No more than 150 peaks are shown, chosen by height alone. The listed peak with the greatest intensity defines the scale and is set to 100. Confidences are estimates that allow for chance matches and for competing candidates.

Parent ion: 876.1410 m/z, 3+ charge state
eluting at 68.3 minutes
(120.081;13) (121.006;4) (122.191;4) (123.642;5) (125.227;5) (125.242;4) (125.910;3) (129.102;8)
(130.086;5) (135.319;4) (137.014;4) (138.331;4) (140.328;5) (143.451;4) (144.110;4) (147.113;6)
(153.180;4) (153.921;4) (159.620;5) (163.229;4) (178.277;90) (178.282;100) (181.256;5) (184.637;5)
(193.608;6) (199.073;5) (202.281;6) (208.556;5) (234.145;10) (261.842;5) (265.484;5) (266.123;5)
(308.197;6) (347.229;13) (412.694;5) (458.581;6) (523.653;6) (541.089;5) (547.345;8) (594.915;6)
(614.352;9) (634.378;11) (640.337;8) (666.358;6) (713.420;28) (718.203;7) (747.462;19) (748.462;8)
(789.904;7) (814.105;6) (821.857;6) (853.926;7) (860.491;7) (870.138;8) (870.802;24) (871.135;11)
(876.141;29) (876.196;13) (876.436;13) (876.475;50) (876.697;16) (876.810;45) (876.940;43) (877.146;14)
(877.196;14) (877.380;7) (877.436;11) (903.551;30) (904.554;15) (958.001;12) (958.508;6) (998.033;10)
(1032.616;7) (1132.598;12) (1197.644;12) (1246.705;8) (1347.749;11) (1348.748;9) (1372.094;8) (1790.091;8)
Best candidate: KTEAALVFQSGFTTNQGVLSSILSK
Confidence: 0.99
Mods: none | Theoretical neutral mass: 2625.4014 Da | Matched intensity: 41% | Cleavages seen: 13 of 24 | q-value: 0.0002 | Observed mass: 2625.401 Da
Peaks accounted for:
- precursor(3+) M+1, 876.475
- precursor(3+) M+2, 876.810
- y9, 903.551
- precursor(3+), 876.141
- b7, 713.420
- y7, 747.462
- y9 M+1, 904.554
- precursor(3+) M+3, 877.146
- y3, 347.229
- immonium F, 120.081
- b11, 1132.598
- y13, 1347.749
- y6, 634.378
- y19-H2O(2+), 998.033
- y2, 234.145
- b6, 614.352
- y13 M+1, 1348.748
- y7 M+1, 748.462
- y1-H2O, 129.102
- y5, 547.345
- precursor-H2O(3+), 870.138
- y12, 1246.705
- b12(2+), 640.337
- b16-NH3(2+), 853.926
- b8, 860.491
- y1, 147.113
- y1-NH3, 130.086

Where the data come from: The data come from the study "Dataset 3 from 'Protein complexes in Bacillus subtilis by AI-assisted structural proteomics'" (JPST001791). The specimen is from Bacillus subtilis subsp. subtilis str. 168. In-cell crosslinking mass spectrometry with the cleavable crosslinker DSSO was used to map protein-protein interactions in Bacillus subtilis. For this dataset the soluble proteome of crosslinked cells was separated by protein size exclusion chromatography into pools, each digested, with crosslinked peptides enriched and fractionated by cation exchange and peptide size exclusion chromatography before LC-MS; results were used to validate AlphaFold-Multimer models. Sample conditions: strain: 168; material: cells, soluble proteome; treatment: in-cell crosslinking with DSSO; extract: crosslinked peptides enriched by cation exchange and size exclusion chromatography. Proteins were subjected to digestion with trypsin. The experiment used Orbitrap Fusion Lumos as its mass spectrometer.